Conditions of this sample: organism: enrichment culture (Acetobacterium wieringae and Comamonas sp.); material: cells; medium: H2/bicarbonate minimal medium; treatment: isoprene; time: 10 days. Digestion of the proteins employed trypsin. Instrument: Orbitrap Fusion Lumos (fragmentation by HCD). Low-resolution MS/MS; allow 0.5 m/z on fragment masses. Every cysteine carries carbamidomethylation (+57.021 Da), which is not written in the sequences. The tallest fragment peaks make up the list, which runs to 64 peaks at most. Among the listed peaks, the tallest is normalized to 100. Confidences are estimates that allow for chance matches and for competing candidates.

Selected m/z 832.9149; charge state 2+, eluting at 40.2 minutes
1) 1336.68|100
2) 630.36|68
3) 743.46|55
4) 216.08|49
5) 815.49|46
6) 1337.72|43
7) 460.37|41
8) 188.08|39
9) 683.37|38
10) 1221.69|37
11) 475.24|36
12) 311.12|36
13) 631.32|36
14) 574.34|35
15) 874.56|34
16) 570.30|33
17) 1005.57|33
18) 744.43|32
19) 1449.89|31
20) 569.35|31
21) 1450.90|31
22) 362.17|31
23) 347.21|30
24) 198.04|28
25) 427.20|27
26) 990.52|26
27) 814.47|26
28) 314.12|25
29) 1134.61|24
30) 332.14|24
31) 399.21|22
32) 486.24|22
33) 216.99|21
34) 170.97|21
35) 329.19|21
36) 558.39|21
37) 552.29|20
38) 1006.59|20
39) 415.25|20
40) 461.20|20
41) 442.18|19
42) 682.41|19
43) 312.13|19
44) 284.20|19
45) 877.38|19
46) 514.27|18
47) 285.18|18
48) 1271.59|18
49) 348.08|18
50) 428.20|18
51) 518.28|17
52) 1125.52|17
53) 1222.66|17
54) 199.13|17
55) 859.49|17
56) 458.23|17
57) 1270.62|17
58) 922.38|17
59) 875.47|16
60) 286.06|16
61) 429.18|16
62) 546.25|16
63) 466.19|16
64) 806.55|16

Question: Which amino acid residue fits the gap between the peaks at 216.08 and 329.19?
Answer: They sit 113.11 apart, and that matches leucine or isoleucine (L/I) (residue mass 113.08).

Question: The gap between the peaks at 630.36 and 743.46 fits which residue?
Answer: The gap equals 113.10 and corresponds to leucine or isoleucine (L/I), which has a residue mass of 113.08.

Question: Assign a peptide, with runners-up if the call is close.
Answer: NTIDSEMMLGLIAEK (confidence 99%)

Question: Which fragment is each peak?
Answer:
a2	188.08
b2-H2O	198.04
b2	216.08
b3-H2O	311.12
b3	329.19
y3	347.21
b4-NH3	427.20
y4	460.37
b5-NH3	514.27
y6	630.36
y6 isotope	631.32
y7	743.46
y7 isotope	744.43
y8	874.56
y8 isotope	875.47
b8	922.38
y9	1005.57
y9 isotope	1006.59
y10	1134.61
y11	1221.69
y11 isotope	1222.66
y12	1336.68
y12 isotope	1337.72
y13	1449.89
y13 isotope	1450.90